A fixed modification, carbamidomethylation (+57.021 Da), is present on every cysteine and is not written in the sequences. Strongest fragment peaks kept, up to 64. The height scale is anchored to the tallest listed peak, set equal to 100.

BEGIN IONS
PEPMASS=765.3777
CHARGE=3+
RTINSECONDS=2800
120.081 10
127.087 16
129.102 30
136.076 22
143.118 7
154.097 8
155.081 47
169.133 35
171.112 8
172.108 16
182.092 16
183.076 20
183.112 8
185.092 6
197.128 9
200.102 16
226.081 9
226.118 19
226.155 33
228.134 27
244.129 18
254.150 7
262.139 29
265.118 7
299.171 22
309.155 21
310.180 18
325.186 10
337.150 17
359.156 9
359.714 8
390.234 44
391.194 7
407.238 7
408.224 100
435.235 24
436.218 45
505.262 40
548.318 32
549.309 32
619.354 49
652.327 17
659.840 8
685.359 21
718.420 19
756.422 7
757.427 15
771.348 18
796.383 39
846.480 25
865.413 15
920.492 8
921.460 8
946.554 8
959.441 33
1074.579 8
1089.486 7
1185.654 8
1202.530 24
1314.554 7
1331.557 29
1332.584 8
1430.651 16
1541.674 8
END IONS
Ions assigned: 262.139: y2 | 390.234: y3 | 505.262: y4 | 652.327: y5 | 796.383: y7 | 959.441: y8 | 1202.530: y10 | 1331.557: y11 | 1430.651: y12 | 921.460: y16^2 | 200.102: b2 | 129.102: y1-H2O | 244.129: y2-H2O | 1314.554: y11-NH3 | 1541.674: y13-NH3 | 771.348: y13-NH3^2 | 182.092: b2-H2O | 183.076: b2-NH3 | 337.150: b4-NH3 | 435.235: b5-H2O | 436.218: b5-NH3 | 548.318: b6-H2O | 549.309: b6-NH3 | 619.354: b7-H2O | 718.420: b8-H2O | 846.480: b9-H2O | 1074.579: b11-H2O | 172.108: a2 | 127.087: internal GP-CO | 143.118: internal AV-CO | 155.081: internal GP | 169.133: internal PV-CO | 171.112: internal AV | 197.128: internal PV | 226.118: internal AGP | 228.134: internal VQ | 254.150: internal GPV | 299.171: internal AVQ | 325.186: internal AGPV | 359.156: internal N[+0.9840]KD | 391.194: internal FN[+0.9840]K | 120.081: imm(F) | 136.076: imm(Y)
Top hit: QAGPVIAVQVENEYGSFN[+0.9840]KDK, probability 99%
Modifications: deamidation on N18
Formula: C101H156N26O35
Calculated mass: 2293.1226 Da
Error: -5.0 ppm
Backbone bonds with an ion: 11 of 20
Taxon: Homo sapiens
Neutral mass: 2293.111 Da
Order not fixed by the main ion series: Q1-A2, G3-V5, I6-Q9, N12-E13, G15-S16, D20-K21

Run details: Sample source (organism): Homo sapiens. Digestion was done with trypsin. Fragmented by HCD.